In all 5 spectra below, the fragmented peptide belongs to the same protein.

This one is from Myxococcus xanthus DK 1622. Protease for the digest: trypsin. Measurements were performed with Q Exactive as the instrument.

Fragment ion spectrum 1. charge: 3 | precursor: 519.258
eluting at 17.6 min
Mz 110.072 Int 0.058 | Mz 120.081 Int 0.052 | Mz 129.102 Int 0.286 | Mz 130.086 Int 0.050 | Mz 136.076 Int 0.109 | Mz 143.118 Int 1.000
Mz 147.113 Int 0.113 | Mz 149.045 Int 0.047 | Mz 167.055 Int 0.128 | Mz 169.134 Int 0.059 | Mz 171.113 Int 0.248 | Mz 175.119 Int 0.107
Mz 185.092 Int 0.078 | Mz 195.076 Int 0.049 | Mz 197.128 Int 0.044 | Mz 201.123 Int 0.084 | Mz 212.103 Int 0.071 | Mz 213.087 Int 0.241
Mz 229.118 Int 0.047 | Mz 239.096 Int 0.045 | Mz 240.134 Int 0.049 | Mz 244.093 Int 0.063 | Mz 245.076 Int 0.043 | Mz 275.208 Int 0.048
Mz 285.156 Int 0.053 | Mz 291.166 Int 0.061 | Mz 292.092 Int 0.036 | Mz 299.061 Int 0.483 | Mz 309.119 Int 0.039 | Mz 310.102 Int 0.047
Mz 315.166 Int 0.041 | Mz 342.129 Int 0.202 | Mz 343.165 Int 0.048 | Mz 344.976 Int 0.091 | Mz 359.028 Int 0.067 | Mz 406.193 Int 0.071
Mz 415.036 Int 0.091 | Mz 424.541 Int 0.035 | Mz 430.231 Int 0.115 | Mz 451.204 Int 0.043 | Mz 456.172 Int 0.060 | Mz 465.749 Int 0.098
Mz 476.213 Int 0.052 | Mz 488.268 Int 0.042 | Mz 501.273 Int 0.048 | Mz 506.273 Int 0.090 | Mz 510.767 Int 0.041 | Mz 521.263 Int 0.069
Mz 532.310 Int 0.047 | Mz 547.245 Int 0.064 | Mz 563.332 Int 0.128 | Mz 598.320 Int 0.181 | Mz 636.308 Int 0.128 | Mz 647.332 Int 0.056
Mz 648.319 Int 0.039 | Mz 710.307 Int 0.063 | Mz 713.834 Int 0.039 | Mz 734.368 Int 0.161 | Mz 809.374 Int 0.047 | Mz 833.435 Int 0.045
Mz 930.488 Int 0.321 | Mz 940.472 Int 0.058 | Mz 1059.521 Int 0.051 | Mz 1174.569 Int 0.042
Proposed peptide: GINPDEPVSDEQKK (confident)
Labelled peaks: 129.10 y1-18, 130.09 y1-17, 143.12 a2, 147.11 y1, 171.11 b2, 275.21 y2, 285.16 b3, 315.17 y5-18^2+, 342.13 internal PDE, 424.54 y11^3+, 456.17 internal NPDE, 465.75 y8^2+, 521.26 y9-18^2+, 532.31 y4, 636.31 y11^2+, 647.33 y5, 734.37 y6, 833.44 y7, 930.49 y8, 1059.52 y9, 1174.57 y10
Further peaks fit a co-eluting peptide: EVVYAGEDR, charge 2, m/z 519.25; its peaks: 175.12 y1, 229.12 b2, 476.21 y4, 547.25 y5, 710.31 y6, 809.37 y7

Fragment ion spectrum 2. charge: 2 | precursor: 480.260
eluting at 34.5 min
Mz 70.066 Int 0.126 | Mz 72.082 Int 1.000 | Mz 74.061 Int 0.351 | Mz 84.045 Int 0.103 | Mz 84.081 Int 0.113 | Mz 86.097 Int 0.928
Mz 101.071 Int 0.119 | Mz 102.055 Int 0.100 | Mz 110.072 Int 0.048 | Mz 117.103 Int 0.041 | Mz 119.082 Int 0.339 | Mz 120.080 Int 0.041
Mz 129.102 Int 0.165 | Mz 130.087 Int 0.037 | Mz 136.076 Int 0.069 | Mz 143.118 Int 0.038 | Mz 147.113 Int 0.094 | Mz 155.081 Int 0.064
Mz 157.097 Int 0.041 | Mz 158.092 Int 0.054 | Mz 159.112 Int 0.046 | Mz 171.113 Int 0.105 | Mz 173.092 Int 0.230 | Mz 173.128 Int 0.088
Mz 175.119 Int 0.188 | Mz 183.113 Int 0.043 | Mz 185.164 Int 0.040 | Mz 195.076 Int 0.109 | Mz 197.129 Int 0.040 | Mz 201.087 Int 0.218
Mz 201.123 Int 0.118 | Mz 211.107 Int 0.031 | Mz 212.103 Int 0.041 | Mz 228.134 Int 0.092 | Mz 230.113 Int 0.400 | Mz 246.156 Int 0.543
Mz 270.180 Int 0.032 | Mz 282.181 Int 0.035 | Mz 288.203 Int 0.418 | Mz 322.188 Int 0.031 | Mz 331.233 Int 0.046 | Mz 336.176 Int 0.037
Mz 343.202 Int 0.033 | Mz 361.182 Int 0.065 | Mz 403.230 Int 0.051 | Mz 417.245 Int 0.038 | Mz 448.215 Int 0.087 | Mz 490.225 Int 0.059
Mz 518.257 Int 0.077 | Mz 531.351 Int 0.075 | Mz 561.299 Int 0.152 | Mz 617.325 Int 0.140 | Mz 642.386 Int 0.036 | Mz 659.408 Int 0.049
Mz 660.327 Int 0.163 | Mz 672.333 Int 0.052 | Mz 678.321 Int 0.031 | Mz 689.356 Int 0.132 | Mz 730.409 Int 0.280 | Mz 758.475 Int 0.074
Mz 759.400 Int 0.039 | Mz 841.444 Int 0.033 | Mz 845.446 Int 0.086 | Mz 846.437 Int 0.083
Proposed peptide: TQLVDDIR (confident)
Labelled peaks: 72.08 imm. V, 74.06 a1, 84.05 imm. Q-17, 86.10 imm. L/I, 101.07 imm. Q, 158.09 y1-17, 175.12 y1, 212.10 b2-18, 230.11 b2, 288.20 y2, 403.23 y3, 518.26 y4, 617.33 y5, 730.41 y6, 841.44 y7-17

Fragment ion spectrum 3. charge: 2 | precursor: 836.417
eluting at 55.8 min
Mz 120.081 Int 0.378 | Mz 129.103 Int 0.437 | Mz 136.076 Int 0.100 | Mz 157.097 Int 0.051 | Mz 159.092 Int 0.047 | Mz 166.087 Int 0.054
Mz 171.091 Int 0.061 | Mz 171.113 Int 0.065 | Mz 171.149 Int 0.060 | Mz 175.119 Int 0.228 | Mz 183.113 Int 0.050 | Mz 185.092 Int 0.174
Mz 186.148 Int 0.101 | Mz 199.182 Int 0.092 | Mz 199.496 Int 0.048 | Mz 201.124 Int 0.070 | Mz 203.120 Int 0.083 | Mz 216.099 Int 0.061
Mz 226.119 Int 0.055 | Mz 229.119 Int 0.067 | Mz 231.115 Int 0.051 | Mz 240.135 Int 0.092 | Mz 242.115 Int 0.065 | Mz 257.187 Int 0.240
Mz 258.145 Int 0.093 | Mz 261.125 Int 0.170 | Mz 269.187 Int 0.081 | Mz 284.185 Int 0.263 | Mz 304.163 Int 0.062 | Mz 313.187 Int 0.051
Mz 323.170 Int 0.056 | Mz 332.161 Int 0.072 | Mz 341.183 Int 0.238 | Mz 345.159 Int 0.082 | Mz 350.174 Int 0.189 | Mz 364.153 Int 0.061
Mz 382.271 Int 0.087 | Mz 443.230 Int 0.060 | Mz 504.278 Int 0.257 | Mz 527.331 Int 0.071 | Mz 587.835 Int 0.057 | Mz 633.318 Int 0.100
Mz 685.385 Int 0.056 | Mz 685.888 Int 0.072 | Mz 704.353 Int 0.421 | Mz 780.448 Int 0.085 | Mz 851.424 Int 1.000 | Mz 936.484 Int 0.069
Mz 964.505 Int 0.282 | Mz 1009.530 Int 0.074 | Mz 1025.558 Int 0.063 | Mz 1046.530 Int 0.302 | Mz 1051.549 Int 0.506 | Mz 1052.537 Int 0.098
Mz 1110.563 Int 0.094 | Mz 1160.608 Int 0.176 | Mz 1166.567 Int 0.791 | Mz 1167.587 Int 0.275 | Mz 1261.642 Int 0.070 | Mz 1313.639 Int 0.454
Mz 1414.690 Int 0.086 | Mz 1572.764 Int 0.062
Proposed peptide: VGTTFDSIFAETVER (confident)
Labelled peaks: 120.08 imm. F, 129.10 a2, 157.10 b2, 175.12 y1, 183.11 internal SI-18, 201.12 internal SI, 229.12 internal VE, 240.14 b3-18, 258.15 b3, 304.16 y2, 332.16 internal TTF-18, 341.18 b4-18, 350.17 internal TTF, 364.15 internal TFD, 504.28 y4, 633.32 y5, 704.35 y6, 851.42 y7, 964.51 y8, 1051.55 y9, 1166.57 y10, 1313.64 y11, 1414.69 y12, 1572.76 y14

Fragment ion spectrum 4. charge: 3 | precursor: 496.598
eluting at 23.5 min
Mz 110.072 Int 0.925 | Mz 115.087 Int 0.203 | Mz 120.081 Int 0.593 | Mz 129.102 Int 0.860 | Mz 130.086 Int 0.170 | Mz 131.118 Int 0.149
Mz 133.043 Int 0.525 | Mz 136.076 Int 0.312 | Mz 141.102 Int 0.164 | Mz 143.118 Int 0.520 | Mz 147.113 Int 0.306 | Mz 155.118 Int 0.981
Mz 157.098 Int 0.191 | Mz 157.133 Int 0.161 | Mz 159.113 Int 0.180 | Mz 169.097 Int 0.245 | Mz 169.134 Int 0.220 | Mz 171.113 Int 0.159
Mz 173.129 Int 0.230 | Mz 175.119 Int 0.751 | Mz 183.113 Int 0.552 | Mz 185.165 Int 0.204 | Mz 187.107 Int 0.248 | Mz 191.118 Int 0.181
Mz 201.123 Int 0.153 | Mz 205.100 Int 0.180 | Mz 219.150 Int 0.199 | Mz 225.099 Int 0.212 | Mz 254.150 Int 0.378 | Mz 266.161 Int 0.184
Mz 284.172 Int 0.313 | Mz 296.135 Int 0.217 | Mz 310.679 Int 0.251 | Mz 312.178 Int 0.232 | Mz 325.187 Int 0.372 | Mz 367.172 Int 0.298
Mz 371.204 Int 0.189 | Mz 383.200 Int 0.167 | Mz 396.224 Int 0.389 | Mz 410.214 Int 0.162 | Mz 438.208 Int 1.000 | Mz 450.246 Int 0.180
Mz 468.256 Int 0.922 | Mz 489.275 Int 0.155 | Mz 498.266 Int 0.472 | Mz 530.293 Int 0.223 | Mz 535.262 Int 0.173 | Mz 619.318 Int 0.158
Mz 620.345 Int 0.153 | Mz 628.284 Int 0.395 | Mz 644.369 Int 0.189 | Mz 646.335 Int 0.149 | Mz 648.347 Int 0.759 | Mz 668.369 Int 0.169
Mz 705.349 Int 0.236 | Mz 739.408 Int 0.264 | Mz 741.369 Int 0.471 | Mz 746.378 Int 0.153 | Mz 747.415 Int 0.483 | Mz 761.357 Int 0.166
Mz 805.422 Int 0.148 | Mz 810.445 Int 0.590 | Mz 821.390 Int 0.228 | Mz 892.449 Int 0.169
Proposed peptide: AASHAPIVLC(+57.02)PSHK (confident)
Labelled peaks: 110.07 imm. H, 115.09 a2, 129.10 y1-18, 130.09 y1-17, 133.04 imm. C(cam), 147.11 y1, 266.16 y2-18, 284.17 y2, 296.14 internal ASH, 367.17 b4, 371.20 y3, 410.21 a5, 438.21 b5, 450.25 y4-18, 468.26 y4, 535.26 b6, 628.28 y5, 648.35 b7, 741.37 y6, 747.42 b8

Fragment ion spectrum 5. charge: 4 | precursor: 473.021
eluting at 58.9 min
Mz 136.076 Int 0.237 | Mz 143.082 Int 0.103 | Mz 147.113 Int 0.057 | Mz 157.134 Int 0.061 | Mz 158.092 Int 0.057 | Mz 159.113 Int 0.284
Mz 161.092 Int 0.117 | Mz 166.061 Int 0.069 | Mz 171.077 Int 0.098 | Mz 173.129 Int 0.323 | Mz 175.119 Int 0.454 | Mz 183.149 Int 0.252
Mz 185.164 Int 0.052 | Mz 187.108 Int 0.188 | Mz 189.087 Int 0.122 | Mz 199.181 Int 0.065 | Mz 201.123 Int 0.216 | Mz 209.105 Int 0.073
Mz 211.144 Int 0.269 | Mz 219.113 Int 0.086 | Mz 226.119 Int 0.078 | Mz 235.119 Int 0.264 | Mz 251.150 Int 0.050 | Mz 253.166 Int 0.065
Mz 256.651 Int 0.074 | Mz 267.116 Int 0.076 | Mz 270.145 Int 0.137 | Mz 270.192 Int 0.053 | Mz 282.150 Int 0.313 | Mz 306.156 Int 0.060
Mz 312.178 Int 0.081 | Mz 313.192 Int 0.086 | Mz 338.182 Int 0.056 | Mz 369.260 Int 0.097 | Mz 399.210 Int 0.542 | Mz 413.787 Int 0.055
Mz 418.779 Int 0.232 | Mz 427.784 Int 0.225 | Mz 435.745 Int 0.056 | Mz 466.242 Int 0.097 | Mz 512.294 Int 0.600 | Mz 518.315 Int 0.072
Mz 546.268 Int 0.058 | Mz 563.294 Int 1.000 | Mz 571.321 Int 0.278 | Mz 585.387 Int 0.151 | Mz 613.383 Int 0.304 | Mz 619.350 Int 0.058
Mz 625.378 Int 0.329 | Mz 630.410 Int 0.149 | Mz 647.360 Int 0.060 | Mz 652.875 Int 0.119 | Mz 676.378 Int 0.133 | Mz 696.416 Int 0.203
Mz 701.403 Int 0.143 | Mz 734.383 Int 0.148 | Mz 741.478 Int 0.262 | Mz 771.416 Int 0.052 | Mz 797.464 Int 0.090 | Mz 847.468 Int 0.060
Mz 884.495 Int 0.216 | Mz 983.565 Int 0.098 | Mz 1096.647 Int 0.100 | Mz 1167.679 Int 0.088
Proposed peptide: VSTVTPHALVSTALLSHR (confident)
Labelled peaks: 158.09 y1-17, 159.11 a2, 175.12 y1, 187.11 b2, 256.65 y4^2+, 270.15 b3-18, 306.16 internal PHA, 312.18 y2, 313.19 y5^2+, 338.18 internal LSH, 399.21 y3, 512.29 y4, 625.38 y5, 652.88 y12^2+, 696.42 y6, 701.40 y13^2+, 797.46 y7, 884.50 y8, 983.57 y9, 1096.65 y10, 1167.68 y11

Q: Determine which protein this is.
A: Glycerol-3-phosphate acyltransferase (MXAN_3288, Q1D786).

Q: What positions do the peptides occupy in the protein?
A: AASHAPIVLCPSHK (335-348), GINPDEPVSDEQKK (525-538), VSTVTPHALVSTALLSHR (555-572), VGTTFDSIFAETVER (702-716), TQLVDDIR (838-845).

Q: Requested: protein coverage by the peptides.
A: 8% of the protein: 69 of 851 residues.